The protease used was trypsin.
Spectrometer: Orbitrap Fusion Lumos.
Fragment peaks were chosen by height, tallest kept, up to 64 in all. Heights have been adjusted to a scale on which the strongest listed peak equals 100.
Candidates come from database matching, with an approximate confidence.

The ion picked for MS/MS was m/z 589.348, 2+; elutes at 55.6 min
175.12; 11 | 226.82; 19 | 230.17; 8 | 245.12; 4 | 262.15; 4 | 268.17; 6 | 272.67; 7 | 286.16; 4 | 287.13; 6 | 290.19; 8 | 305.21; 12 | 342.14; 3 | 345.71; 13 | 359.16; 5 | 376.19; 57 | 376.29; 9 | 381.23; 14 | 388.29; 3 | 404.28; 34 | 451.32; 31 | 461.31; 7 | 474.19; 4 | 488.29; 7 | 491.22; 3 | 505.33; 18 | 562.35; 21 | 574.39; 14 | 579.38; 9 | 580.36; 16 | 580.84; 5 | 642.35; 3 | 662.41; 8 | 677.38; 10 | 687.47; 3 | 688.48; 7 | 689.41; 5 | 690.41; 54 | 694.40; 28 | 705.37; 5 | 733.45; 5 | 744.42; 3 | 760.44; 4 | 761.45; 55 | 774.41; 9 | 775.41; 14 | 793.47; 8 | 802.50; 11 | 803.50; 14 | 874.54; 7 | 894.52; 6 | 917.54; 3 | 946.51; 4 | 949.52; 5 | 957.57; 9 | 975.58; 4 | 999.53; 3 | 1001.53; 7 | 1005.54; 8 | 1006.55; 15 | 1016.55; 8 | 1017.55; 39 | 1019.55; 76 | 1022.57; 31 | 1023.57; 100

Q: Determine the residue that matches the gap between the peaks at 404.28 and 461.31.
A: A gap of 57.03 fits glycine (G), residue mass 57.02.

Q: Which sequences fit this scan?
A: [TMTpro]-VGLLDNSR [almost certain, 99%]

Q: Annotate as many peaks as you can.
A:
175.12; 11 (y1) | 226.82; 19 (unknown) | 230.17; 8 (unknown) | 245.12; 4 (y2-NH3) | 262.15; 4 (y2) | 268.17; 6 (unknown) | 272.67; 7 (unknown) | 286.16; 4 (unknown) | 287.13; 6 (unknown) | 290.19; 8 (unknown) | 305.21; 12 (cleaved tag) | 342.14; 3 (unknown) | 345.71; 13 (unknown) | 359.16; 5 (y3-NH3) | 376.19; 57 (y3) | 376.29; 9 (a1) | 381.23; 14 (unknown) | 388.29; 3 (unknown) | 404.28; 34 (b1) | 451.32; 31 (unknown) | 461.31; 7 (b2) | 474.19; 4 (y4-NH3) | 488.29; 7 (unknown) | 491.22; 3 (y4) | 505.33; 18 (unknown) | 562.35; 21 (unknown) | 574.39; 14 (b3) | 579.38; 9 (unknown) | 580.36; 16 (unknown) | 580.84; 5 (unknown) | 642.35; 3 (unknown) | 662.41; 8 (unknown) | 677.38; 10 (unknown) | 687.47; 3 (b4) | 688.48; 7 (unknown) | 689.41; 5 (unknown) | 690.41; 54 (unknown) | 694.40; 28 (unknown) | 705.37; 5 (unknown) | 733.45; 5 (unknown) | 744.42; 3 (unknown) | 760.44; 4 (unknown) | 761.45; 55 (unknown) | 774.41; 9 (y7) | 775.41; 14 (unknown) | 793.47; 8 (unknown) | 802.50; 11 (b5) | 803.50; 14 (unknown) | 874.54; 7 (unknown) | 894.52; 6 (unknown) | 917.54; 3 (unknown) | 946.51; 4 (unknown) | 949.52; 5 (unknown) | 957.57; 9 (unknown) | 975.58; 4 (unknown) | 999.53; 3 (unknown) | 1001.53; 7 (unknown) | 1005.54; 8 (unknown) | 1006.55; 15 (unknown) | 1016.55; 8 (unknown) | 1017.55; 39 (unknown) | 1019.55; 76 (unknown) | 1022.57; 31 (unknown) | 1023.57; 100 (unknown)
Further peaks fit a co-eluting peptide: [TMTpro]-VTGQALTVNEK[TMTpro], charge 3, m/z 590.02; its peaks: y1 451.32, b2 505.33, b3 562.35, y2 580.36, b4 690.41, y3 694.40, b5 761.45, y4 793.47, y5 894.52, b7 975.58